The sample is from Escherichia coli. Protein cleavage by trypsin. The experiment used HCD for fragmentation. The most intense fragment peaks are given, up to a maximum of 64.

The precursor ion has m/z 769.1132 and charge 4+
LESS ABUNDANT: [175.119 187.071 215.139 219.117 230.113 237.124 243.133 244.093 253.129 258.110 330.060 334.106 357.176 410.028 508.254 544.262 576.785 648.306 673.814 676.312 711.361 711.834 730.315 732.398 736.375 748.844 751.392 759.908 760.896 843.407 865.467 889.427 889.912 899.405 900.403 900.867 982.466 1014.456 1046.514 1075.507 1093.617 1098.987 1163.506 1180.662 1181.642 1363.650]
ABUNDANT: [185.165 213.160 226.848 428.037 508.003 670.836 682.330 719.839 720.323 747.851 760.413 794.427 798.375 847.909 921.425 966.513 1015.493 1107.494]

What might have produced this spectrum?
LVIENYQGEGEM[Oxidation]VTMPNHPNKPEMGSR (confident)

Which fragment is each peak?
175.119 → y1
185.165 → a2
187.071 → internal GE
213.160 → b2
215.139 → internal IE-CO
243.133 → internal IE
244.093 → internal EN
334.106 → internal GEM[Oxidation]
357.176 → internal IEN
508.254 → y9(2+)
576.785 → y10(2+)
673.814 → y12-NH3(2+)
676.312 → y6
682.330 → y12(2+)
732.398 → b6
747.851 → y13(2+)
798.375 → y14(2+)
847.909 → y15(2+)
889.427 → y16-CH4SO(2+)
921.425 → y16(2+)
982.466 → y18-CH4SO(2+)
1014.456 → y18(2+)
1015.493 → y9
1046.514 → b9
1098.987 → y20-NH3(2+)
1107.494 → y20(2+)
1363.650 → y12

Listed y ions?
y1, y6, y9, y10, y12, y13, y14, y15, y16, y18 and y20.

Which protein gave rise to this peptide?
Glutamine--tRNA ligase (glnS, Q8X9H8), residues 352 to 378.

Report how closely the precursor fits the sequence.
theoretical_mz=769.1099; error=+4.3 ppm.

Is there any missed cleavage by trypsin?
None were missed.